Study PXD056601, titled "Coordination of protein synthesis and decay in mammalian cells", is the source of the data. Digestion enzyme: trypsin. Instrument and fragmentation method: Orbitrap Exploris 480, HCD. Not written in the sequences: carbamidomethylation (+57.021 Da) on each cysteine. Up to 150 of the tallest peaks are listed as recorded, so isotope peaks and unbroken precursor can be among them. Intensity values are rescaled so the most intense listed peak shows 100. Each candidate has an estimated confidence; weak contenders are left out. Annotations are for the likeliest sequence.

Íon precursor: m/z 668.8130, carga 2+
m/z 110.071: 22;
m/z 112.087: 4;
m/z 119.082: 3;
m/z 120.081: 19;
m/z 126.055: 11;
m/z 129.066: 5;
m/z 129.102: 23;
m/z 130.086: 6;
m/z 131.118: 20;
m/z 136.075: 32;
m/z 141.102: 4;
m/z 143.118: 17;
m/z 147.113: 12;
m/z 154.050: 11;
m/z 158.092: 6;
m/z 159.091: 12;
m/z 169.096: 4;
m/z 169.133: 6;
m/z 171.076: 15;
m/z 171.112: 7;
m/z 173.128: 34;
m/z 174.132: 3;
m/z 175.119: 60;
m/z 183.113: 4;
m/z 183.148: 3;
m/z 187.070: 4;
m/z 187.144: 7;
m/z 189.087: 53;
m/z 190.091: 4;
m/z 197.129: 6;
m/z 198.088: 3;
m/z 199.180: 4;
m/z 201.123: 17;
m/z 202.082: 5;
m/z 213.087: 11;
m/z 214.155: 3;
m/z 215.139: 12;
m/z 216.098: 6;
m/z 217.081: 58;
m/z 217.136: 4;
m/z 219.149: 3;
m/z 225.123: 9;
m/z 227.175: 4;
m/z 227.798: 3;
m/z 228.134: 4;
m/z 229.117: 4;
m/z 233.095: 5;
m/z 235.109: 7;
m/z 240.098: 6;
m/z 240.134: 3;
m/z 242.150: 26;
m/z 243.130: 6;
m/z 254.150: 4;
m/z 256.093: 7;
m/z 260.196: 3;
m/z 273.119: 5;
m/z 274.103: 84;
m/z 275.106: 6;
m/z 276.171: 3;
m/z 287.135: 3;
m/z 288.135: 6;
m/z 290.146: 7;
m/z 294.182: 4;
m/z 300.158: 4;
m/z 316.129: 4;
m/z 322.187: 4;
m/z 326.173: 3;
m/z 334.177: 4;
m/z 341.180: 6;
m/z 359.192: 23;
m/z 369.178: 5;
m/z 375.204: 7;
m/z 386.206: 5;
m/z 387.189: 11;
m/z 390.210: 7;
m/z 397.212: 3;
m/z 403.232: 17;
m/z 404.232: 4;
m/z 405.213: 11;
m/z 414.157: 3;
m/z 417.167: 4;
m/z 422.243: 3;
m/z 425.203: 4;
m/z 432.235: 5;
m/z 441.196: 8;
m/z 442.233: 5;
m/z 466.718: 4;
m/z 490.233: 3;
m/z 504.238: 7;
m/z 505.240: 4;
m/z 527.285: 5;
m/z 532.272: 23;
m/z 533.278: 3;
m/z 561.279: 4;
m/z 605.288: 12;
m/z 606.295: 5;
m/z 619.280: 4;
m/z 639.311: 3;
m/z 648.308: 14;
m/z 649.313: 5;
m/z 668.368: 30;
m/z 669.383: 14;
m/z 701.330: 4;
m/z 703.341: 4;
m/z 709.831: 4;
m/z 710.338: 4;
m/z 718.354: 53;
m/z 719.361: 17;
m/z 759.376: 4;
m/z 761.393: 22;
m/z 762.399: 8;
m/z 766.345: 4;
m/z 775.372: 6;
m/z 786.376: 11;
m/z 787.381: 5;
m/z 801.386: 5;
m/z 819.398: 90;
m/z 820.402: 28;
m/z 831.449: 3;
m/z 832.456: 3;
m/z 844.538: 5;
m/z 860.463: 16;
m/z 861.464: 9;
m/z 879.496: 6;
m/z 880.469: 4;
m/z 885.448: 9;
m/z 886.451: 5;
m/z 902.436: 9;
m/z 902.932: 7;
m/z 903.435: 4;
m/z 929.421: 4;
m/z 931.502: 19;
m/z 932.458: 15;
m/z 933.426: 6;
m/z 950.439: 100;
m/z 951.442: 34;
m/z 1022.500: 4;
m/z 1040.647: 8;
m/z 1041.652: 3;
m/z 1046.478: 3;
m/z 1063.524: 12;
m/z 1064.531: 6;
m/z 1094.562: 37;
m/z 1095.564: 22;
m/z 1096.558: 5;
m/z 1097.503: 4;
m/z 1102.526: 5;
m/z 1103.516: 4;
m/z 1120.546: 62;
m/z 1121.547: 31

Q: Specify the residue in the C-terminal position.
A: Residue: arginine (R).

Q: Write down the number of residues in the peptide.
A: Its length is 11 residues.

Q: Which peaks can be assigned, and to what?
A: 112.09 is imm R-NH3 | 143.12 is internal GL-CO | 158.09 is y1-NH3 | 159.09 is imm W | 171.11 is internal GL | 175.12 is y1 | 187.07 is internal EG | 189.09 is a2 | 190.09 is a2+i | 201.12 is internal LD-CO | 217.08 is b2 | 229.12 is internal LD | 233.10 is internal MT | 256.09 is b3-H2O | 273.12 is y2-NH3 | 274.10 is b3 | 275.11 is b3+i | 288.14 is internal TW | 290.15 is y2 | 300.16 is internal EGL | 316.13 is internal WE | 359.19 is a4 | 369.18 is b4-H2O | 386.21 is y3-NH3 | 387.19 is b4 | 403.23 is y3 | 404.23 is y3+i | 466.72 is y7-H2O^2 | 532.27 is y4 | 533.28 is y4+i | 619.28 is b6 | 701.33 is y5-NH3 | 718.35 is y5 | 719.36 is y5+i | 801.39 is y6-H2O | 819.40 is y6 | 820.40 is y6+i | 950.44 is y7 | 951.44 is y7+i | 1063.52 is y8 | 1064.53 is y8+i | 1102.53 is y9-H2O | 1103.52 is y9-NH3 | 1120.55 is y9 | 1121.55 is y9+i

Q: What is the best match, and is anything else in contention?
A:
- SEGLMTWELDR	confident, 99%
Probable co-eluting peptide: LQYAVISEAWR, 2+, precursor 668.35. Ions: 242.15 is b2 | 405.21 is b3 | 432.24 is y3 | 561.28 is y4 | 648.31 is y5 | 761.39 is y6 | 860.46 is y7 | 931.50 is y8 | 1094.56 is y9